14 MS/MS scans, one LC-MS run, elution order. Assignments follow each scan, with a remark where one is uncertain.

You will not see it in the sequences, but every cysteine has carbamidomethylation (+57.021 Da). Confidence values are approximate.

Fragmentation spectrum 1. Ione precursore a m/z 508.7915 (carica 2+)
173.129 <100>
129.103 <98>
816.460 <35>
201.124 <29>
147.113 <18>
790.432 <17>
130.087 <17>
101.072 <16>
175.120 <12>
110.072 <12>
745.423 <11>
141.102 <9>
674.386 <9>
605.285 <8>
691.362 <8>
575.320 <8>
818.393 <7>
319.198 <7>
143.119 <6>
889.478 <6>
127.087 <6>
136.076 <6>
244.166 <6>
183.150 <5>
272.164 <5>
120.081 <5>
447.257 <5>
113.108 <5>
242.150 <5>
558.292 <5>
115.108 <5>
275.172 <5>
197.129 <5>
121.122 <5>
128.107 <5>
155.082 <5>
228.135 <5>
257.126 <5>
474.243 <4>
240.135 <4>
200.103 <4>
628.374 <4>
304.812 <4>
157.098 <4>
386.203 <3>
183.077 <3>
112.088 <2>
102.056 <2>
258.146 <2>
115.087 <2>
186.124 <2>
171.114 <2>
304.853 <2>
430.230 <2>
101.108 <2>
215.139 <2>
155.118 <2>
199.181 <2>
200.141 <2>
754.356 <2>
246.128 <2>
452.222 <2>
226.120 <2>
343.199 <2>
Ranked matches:
1) TVAAVQQTAK - 99%
Fragment annotation: {"173.129": "a2", "129.103": "y1-H2O", "816.460": "y8", "201.124": "b2", "147.113": "y1", "130.087": "y1-NH3", "101.072": "immonium Q", "745.423": "y7", "674.386": "y6", "575.320": "y5", "319.198": "y3", "143.119": "internal VA-CO", "244.166": "a3", "272.164": "b3", "447.257": "y4", "242.150": "internal VAA", "558.292": "y5-NH3", "228.135": "internal VQ", "257.126": "internal QQ", "171.114": "internal VA", "430.230": "y4-NH3", "101.108": "immonium K", "200.141": "y2-H2O", "343.199": "b4"}

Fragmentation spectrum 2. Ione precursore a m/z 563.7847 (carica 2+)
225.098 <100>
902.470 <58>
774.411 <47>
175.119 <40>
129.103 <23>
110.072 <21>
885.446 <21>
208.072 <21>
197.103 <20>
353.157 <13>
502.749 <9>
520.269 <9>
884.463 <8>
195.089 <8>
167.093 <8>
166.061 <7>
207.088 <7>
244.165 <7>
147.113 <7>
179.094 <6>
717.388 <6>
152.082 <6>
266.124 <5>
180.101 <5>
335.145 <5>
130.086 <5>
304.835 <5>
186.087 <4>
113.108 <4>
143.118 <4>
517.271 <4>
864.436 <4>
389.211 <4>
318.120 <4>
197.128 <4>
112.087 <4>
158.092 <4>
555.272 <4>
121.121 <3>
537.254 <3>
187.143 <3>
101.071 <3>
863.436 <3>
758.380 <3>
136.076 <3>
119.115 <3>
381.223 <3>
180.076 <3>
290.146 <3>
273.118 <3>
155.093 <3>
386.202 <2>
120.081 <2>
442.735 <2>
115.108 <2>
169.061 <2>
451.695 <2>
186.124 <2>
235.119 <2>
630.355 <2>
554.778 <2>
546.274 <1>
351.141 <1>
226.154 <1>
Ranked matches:
1) SHQGSIQVDR - 99%
Fragment annotation: {"225.098": "b2", "902.470": "y8", "774.411": "y7", "175.119": "y1", "110.072": "immonium H", "885.446": "y8-NH3", "197.103": "a2", "353.157": "b3", "520.269": "y9++", "884.463": "y8-H2O", "207.088": "b2-H2O", "717.388": "y6", "266.124": "internal HQ", "335.145": "b3-H2O", "186.087": "internal QG", "517.271": "y4", "389.211": "y3", "112.087": "immonium R-NH3", "158.092": "y1-NH3", "555.272": "precursor-NH3++", "101.071": "immonium Q", "290.146": "y2", "273.118": "y2-NH3", "386.202": "internal QGSI", "442.735": "y8-H2O++", "630.355": "y5", "554.778": "precursor-H2O++"}

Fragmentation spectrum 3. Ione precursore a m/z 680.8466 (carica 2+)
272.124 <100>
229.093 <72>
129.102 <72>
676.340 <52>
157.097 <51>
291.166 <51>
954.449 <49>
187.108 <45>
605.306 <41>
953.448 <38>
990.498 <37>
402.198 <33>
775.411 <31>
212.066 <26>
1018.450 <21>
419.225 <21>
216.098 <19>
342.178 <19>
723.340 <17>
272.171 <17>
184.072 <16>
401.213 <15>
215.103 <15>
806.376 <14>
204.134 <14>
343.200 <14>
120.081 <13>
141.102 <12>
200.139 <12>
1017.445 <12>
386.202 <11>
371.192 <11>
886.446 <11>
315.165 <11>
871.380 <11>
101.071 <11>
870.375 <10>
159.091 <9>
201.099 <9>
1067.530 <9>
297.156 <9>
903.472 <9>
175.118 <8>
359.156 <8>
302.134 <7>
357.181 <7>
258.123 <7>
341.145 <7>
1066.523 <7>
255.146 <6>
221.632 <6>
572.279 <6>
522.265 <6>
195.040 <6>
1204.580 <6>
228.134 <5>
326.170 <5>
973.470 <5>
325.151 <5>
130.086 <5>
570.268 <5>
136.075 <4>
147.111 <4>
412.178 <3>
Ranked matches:
1) GVDVSQVAWQSKG - 99%
Fragment annotation: {"272.124": "b3", "129.102": "a2", "676.340": "y6", "157.097": "b2", "291.166": "y3", "187.108": "y2-NH3", "605.306": "y5", "990.498": "y9", "402.198": "y4-NH3", "775.411": "y7", "419.225": "y4", "216.098": "internal SQ", "401.213": "y4-H2O", "215.103": "internal VD", "204.134": "y2", "343.200": "a4", "200.139": "internal QV-CO", "386.202": "internal SQVA", "371.192": "b4", "886.446": "y8-NH3", "315.165": "internal VSQ", "101.071": "immonium Q", "159.091": "immonium W", "297.156": "internal VSQ-H2O", "903.472": "y8", "302.134": "internal DVS", "258.123": "internal AW", "228.134": "internal QV", "973.470": "y9-NH3"}

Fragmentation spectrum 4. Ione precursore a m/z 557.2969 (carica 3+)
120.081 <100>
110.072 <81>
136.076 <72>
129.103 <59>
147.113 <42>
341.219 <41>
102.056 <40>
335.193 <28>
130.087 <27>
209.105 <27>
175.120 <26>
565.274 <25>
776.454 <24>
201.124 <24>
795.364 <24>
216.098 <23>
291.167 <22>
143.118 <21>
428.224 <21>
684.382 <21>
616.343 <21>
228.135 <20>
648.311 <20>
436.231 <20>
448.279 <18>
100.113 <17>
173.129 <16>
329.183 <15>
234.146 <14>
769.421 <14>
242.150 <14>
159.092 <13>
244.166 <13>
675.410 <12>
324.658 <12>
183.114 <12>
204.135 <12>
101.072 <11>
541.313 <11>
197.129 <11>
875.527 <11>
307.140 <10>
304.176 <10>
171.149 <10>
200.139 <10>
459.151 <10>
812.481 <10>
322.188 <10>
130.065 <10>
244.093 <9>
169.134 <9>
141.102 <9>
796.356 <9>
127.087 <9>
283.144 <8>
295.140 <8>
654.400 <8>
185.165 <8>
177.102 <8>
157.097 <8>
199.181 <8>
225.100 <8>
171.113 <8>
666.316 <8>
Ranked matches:
1) HALNETEVTNIITSK - 99%
Fragment annotation: {"110.072": "immonium H", "129.103": "y1-H2O", "147.113": "y1", "341.219": "internal NII", "102.056": "immonium E", "335.193": "y3", "130.087": "y1-NH3", "209.105": "b2", "565.274": "b5", "776.454": "y7", "795.364": "b7", "648.311": "b6-H2O", "436.231": "b4", "448.279": "y4", "329.183": "internal TNI", "234.146": "y2", "159.092": "y3-H2O++", "675.410": "y6", "324.658": "b6-H2O++", "875.527": "y8", "304.176": "b3-H2O", "322.188": "b3", "283.144": "b5++", "666.316": "b6"}

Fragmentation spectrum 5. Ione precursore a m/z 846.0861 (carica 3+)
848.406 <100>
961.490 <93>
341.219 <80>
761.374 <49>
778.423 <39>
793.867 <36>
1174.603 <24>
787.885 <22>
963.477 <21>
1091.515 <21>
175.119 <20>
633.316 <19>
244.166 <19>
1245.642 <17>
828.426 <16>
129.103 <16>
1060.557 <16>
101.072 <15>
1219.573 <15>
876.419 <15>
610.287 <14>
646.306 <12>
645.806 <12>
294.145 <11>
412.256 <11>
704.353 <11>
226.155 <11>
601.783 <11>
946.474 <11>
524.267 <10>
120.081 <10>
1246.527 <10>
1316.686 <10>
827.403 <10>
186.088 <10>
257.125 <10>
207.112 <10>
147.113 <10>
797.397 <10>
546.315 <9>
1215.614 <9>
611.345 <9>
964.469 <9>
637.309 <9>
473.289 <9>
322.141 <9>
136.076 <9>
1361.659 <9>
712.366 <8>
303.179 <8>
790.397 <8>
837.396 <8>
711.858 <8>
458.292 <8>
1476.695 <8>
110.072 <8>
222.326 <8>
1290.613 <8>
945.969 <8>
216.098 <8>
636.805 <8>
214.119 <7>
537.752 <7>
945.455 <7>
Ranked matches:
1) FRELSENSQQAANVLSGACGLQR via the M+1 peak - 90%
Fragment annotation: {"848.406": "y8", "961.490": "y9", "761.374": "y7", "1174.603": "y11", "787.885": "b14++", "1091.515": "b9", "175.119": "y1", "633.316": "y5", "1245.642": "y12", "1060.557": "y10", "101.072": "immonium Q", "1219.573": "b10", "876.419": "b7", "610.287": "b10++", "646.306": "b11++ 13C", "645.806": "b11++", "704.353": "y6", "601.783": "b10-NH3++", "120.081": "immonium F", "1316.686": "y13", "186.088": "internal AN", "257.125": "internal QQ", "637.309": "b11-H2O++ 13C", "473.289": "y4", "1361.659": "b12", "303.179": "y2", "1290.613": "b11", "216.098": "internal SQ", "636.805": "b11-H2O++", "214.119": "internal NV", "537.752": "b9-NH3++"}

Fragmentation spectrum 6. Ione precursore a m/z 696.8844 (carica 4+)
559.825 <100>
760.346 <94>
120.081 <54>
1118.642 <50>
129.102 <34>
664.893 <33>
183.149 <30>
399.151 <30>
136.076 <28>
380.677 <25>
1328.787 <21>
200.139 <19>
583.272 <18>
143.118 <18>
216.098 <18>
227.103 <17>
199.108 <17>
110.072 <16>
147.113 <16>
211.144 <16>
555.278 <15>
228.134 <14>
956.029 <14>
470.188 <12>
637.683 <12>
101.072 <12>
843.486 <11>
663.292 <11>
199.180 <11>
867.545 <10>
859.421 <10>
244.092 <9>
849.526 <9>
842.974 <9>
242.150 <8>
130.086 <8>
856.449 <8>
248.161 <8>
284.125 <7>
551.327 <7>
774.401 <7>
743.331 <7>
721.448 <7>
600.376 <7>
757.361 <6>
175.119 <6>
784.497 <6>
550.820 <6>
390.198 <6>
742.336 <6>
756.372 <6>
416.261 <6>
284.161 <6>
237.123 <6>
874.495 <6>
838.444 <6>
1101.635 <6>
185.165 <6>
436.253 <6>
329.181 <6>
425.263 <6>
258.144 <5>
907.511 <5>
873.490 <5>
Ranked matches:
1) STLNTSGLVPEGDALPIPGAHRPGVVTK via the M+1 peak - 90%
Fragment annotation: {"559.825": "y11++", "1118.642": "y11", "129.102": "y1-H2O", "664.893": "y13++", "399.151": "internal PEGD", "1328.787": "y13", "583.272": "internal PEGDAL", "110.072": "immonium H", "147.113": "y1", "956.029": "y19++", "470.188": "internal PEGDA", "637.683": "y19+++", "244.092": "internal GDA", "842.974": "y17++", "130.086": "y1-NH3", "856.449": "b9-NH3", "248.161": "y2", "284.125": "internal PEG", "774.401": "b8", "600.376": "y6", "550.820": "y11-H2O++", "284.161": "b3-H2O", "436.253": "internal PIPGA", "329.181": "internal TLN", "258.144": "internal SGL", "907.511": "y18++"}

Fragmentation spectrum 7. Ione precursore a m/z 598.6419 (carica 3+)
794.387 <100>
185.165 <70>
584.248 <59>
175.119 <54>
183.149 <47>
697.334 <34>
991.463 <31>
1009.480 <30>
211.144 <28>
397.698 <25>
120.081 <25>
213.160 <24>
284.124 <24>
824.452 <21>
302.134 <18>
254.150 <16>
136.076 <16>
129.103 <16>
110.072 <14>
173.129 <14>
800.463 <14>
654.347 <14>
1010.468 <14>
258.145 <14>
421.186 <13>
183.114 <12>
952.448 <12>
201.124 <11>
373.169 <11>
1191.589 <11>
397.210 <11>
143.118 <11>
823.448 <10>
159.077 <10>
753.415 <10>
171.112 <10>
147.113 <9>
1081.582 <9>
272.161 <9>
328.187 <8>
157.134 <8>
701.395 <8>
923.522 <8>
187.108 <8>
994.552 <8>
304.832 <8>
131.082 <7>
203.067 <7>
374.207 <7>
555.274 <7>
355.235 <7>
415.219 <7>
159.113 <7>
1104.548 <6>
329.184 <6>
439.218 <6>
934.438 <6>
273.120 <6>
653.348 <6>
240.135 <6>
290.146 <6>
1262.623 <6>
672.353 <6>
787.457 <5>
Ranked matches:
1) LVDSVASLGGTPLYMDR - 99%
Fragment annotation: {"794.387": "y6", "185.165": "a2", "584.248": "y4", "175.119": "y1", "183.149": "internal PL-CO", "697.334": "y5", "991.463": "y9-H2O", "1009.480": "y9", "211.144": "internal PL", "397.698": "y6++", "213.160": "b2", "284.124": "internal VDS-H2O", "824.452": "b9-H2O", "302.134": "internal VDS", "254.150": "internal ASL-H2O", "136.076": "immonium Y", "173.129": "internal SL-CO", "654.347": "b7-H2O", "258.145": "internal SVA", "421.186": "y3", "183.114": "internal SL-H2O", "952.448": "y8", "201.124": "internal SL", "1191.589": "y11-H2O", "397.210": "b4-H2O", "143.118": "internal VA-CO", "159.077": "internal AS", "171.112": "internal VA", "272.161": "internal ASL", "328.187": "b3", "187.108": "internal SV", "131.082": "internal AS-CO", "203.067": "internal DS", "374.207": "internal PLY", "415.219": "b4", "159.113": "internal SV-CO", "1104.548": "y10-H2O", "329.184": "internal ASLG", "439.218": "y7-H2O++", "934.438": "y8-H2O", "273.120": "y2-NH3", "240.135": "internal SVA-H2O", "290.146": "y2", "1262.623": "y12-H2O", "672.353": "b7"}

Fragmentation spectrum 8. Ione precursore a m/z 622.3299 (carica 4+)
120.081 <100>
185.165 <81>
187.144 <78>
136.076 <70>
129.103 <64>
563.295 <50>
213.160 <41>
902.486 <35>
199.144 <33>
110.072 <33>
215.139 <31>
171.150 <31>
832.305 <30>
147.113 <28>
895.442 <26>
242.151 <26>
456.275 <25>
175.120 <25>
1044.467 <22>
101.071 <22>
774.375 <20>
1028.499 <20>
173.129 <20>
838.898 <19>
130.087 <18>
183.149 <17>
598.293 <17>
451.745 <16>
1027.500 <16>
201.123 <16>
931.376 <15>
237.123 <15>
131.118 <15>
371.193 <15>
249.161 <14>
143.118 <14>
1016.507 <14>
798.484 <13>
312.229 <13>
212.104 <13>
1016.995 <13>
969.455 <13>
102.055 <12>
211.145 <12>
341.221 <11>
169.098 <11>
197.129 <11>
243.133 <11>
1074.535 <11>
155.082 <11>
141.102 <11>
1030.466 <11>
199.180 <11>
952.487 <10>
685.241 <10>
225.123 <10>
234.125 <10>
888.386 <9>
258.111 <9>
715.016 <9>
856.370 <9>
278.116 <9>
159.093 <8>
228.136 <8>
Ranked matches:
1) LVLQEILESEEKGDPNKPSGFR via the M+1 peak - 90%
Fragment annotation: {"120.081": "immonium F", "185.165": "a2", "563.295": "y5", "213.160": "b2", "902.486": "y8", "895.442": "y16++", "175.120": "y1", "101.071": "immonium Q", "774.375": "y14++", "838.898": "y15++", "451.745": "y8++", "371.193": "internal LQE", "1016.507": "y18++", "102.055": "immonium E", "341.221": "internal VLQ", "1074.535": "y10"}

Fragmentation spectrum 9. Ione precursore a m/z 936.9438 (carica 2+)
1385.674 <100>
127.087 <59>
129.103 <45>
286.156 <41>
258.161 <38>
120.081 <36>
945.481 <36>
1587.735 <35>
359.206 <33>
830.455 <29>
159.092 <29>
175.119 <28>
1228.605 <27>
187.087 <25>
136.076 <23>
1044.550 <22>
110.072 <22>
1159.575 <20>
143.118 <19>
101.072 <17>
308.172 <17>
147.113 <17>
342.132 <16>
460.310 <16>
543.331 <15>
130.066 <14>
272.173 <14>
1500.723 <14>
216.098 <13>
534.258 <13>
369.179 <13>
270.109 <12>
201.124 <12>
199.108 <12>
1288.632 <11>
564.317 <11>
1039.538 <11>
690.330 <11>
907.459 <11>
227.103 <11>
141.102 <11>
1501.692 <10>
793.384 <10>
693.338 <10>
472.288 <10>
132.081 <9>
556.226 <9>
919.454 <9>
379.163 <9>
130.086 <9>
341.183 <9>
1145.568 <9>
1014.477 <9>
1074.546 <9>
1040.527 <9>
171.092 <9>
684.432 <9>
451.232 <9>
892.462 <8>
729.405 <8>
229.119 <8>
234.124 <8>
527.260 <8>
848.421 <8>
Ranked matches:
1) VWSDPEDVDTWAISPR - 99%
Fragment annotation: {"1385.674": "y12", "286.156": "b2", "258.161": "a2", "945.481": "y8", "1587.735": "y14", "359.206": "y3", "830.455": "y7", "159.092": "immonium W", "175.119": "y1", "1044.550": "y9", "1159.575": "y10", "342.132": "internal DPE", "543.331": "y5", "272.173": "y2", "201.124": "internal IS", "199.108": "internal PE-CO", "1288.632": "y11", "227.103": "internal PE", "693.338": "y12++", "472.288": "y4", "556.226": "internal PEDVD", "729.405": "y6"}

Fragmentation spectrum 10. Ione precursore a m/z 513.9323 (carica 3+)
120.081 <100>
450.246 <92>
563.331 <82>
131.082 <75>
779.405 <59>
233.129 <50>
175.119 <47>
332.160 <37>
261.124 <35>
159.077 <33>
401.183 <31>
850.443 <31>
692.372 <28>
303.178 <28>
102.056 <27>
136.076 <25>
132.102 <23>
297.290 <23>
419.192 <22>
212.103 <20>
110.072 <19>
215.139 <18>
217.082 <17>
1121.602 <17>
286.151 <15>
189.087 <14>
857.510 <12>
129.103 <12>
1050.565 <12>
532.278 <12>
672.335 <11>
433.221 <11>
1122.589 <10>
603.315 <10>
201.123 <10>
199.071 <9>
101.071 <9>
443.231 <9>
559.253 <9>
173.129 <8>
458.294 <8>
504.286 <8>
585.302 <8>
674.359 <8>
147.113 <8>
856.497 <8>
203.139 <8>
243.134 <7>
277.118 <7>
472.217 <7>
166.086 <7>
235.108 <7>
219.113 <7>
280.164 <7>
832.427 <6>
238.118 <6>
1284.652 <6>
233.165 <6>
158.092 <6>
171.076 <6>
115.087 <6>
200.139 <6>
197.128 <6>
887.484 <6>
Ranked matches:
1) SAPYASLASELFQR - 99%
Fragment annotation: {"120.081": "immonium F", "450.246": "y3", "563.331": "y4", "131.082": "a2", "779.405": "y6", "233.129": "internal PY-CO", "175.119": "y1", "332.160": "internal APY", "261.124": "internal PY", "159.077": "b2", "401.183": "b4-H2O", "850.443": "y7", "692.372": "y5", "303.178": "y2", "102.056": "immonium E", "136.076": "immonium Y", "419.192": "b4", "215.139": "internal EL-CO", "217.082": "internal SE", "1121.602": "y10", "286.151": "y2-NH3", "189.087": "internal SE-CO", "1050.565": "y9", "532.278": "internal PYASL", "672.335": "b7-H2O", "433.221": "y3-NH3", "603.315": "internal PYASLA", "201.123": "internal SL", "199.071": "internal SE-H2O", "101.071": "immonium Q", "559.253": "b6-H2O", "173.129": "internal SL-CO", "674.359": "y5-H2O", "243.134": "internal EL", "472.217": "b5-H2O", "235.108": "internal YA", "832.427": "y7-H2O", "238.118": "b3-H2O", "1284.652": "y11", "158.092": "y1-NH3"}

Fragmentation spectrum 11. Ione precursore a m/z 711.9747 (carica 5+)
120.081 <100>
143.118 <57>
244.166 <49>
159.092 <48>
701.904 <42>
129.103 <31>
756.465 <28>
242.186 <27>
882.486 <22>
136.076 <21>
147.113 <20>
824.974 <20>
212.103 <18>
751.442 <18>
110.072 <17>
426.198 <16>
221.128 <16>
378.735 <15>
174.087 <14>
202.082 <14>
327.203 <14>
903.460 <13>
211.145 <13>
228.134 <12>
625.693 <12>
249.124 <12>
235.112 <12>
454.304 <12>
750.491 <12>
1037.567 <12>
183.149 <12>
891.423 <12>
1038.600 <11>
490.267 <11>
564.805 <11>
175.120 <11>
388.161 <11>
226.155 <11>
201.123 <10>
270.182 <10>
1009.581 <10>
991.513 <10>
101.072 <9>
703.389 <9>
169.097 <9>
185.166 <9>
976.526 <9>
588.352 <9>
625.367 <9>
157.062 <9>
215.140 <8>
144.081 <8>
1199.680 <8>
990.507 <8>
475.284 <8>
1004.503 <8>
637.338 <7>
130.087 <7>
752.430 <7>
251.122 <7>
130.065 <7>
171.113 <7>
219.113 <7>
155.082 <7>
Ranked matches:
1) NSWNFQFPHPLLPNVDFVGGLHCKPAKPLPK via the M+1 peak - 40%
2) NSWN(+0.98)FQFPHPLLPNVDFVGGLHCKPAKPLPK - 25%
3) NSWNFQ(+0.98)FPHPLLPNVDFVGGLHCKPAKPLPK - 20%
Fragment annotation (top candidate): {"120.081": "immonium F", "143.118": "internal GL-CO", "244.166": "y2", "159.092": "immonium W", "701.904": "y13++", "129.103": "y1-H2O", "882.486": "y16++", "147.113": "y1", "824.974": "y15++", "212.103": "internal PN", "751.442": "y14++", "110.072": "immonium H", "426.198": "internal PNVD", "174.087": "a2", "202.082": "b2", "327.203": "internal VGGL", "211.145": "internal PL", "228.134": "internal GGL", "454.304": "y4", "750.491": "y7", "1037.567": "y19++", "183.149": "internal PL-CO", "388.161": "b3", "226.155": "y2-H2O", "101.072": "immonium Q", "169.097": "internal PA", "130.087": "y1-NH3", "171.113": "internal GL"}

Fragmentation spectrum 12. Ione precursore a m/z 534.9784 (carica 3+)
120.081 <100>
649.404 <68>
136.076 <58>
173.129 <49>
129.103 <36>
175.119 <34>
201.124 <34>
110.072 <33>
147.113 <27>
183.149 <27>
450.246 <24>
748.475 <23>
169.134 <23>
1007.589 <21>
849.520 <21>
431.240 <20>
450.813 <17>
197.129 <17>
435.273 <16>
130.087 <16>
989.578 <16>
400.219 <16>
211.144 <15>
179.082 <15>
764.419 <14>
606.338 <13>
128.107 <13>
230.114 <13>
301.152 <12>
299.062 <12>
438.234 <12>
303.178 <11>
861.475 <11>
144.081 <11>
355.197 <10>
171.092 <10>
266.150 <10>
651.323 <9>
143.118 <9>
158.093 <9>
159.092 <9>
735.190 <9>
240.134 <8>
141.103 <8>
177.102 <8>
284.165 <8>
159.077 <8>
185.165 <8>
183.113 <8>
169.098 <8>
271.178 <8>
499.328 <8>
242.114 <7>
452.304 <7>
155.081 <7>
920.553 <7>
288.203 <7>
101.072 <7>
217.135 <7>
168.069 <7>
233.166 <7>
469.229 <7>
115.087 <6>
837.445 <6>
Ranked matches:
1) VTGAAPVSATVLTFLR - 99%
Fragment annotation: {"120.081": "immonium F", "649.404": "y5", "173.129": "a2", "175.119": "y1", "201.124": "b2", "748.475": "y6", "169.134": "internal PV-CO", "1007.589": "y9", "849.520": "y7", "197.129": "internal PV", "435.273": "y3", "989.578": "y9-H2O", "400.219": "b5", "230.114": "internal TGA", "301.152": "internal TGAA", "355.197": "internal APVS", "158.093": "y1-NH3", "240.134": "b3-H2O", "141.103": "internal AP-CO", "159.077": "internal TG", "183.113": "b2-H2O", "169.098": "internal AP", "271.178": "y2-NH3", "920.553": "y8", "288.203": "y2", "837.445": "b10-H2O"}

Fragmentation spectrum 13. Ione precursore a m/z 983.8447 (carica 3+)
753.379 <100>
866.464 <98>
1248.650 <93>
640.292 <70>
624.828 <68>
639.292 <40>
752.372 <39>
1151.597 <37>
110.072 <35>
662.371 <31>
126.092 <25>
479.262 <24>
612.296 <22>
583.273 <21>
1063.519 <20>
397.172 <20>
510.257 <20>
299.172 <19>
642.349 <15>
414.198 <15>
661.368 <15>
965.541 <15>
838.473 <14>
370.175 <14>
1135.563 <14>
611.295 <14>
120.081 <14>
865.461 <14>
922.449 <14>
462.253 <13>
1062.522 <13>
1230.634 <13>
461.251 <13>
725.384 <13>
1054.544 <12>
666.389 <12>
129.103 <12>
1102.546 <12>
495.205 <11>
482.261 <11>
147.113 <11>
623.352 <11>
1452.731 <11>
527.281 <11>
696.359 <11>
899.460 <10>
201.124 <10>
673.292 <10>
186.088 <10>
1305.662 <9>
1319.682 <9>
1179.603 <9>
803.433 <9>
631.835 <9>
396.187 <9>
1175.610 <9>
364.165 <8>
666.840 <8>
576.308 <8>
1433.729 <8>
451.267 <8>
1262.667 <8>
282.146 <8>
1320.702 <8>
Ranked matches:
1) (+42.01)-AVNVAKVTPGSTCAVFGLGGVGLSAVMGCK - 90%
Fragment annotation: {"1248.650": "y13", "624.828": "y13++", "479.262": "b5-H2O", "299.172": "a3", "1135.563": "y12", "120.081": "immonium F", "922.449": "y9", "1230.634": "y13-H2O", "129.103": "y1-H2O", "495.205": "y4", "147.113": "y1", "1452.731": "y15", "899.460": "b18-NH3++", "1305.662": "y14", "364.165": "y3"}

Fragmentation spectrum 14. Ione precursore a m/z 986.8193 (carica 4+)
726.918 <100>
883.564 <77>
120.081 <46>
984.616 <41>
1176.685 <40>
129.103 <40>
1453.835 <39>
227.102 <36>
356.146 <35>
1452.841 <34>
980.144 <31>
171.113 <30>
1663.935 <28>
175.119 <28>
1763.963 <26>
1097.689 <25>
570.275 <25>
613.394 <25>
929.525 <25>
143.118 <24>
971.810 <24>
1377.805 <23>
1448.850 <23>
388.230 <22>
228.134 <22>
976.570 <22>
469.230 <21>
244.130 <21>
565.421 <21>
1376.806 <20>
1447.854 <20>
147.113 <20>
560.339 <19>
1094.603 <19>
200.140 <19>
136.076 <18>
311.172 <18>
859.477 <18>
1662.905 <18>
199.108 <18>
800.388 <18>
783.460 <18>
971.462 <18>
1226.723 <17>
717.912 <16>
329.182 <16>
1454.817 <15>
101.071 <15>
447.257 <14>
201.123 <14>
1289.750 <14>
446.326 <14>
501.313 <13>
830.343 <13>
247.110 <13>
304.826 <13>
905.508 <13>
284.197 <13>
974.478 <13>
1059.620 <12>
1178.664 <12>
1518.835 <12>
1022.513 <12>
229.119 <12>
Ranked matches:
1) DLCKVAGIAKVLVAQHDVYKGLLPEELTPLILATQK - 90%
Fragment annotation: {"726.918": "y13++", "883.564": "y8", "984.616": "y9", "129.103": "y1-H2O", "1453.835": "y13 13C", "356.146": "internal PEE", "1452.841": "y13", "1097.689": "y10", "570.275": "internal PEELT", "228.134": "internal VAG", "469.230": "internal LPEE", "147.113": "y1", "560.339": "y5", "136.076": "immonium Y", "783.460": "y14++", "1226.723": "y11", "717.912": "y13-H2O++", "101.071": "immonium Q", "447.257": "y4", "201.123": "a2", "284.197": "internal LVA", "229.119": "b2"}

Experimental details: The sample originates from Homo sapiens. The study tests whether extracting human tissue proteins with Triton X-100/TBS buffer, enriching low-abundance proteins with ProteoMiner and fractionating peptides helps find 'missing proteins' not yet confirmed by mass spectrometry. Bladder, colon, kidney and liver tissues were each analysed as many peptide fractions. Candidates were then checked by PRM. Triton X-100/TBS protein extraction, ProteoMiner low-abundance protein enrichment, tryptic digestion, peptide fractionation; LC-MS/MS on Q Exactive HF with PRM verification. Recorded for this sample: material: liver tissue; method: LC-MS/MS, Q Exactive HF. Dissociation method: HCD.